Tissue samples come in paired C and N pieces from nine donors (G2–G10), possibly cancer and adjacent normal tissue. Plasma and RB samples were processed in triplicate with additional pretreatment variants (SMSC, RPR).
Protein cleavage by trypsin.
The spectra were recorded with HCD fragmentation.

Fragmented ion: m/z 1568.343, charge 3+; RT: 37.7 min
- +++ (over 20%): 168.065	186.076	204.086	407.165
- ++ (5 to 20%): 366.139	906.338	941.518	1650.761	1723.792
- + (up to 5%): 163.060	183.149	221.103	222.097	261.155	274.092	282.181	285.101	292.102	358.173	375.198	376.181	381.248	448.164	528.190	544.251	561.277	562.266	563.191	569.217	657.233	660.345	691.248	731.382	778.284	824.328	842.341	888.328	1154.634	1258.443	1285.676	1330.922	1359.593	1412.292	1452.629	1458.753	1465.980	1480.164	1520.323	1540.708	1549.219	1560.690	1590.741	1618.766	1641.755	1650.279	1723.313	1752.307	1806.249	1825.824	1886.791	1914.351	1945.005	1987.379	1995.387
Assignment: not identified
Precursor neutral mass: 4702.007 Da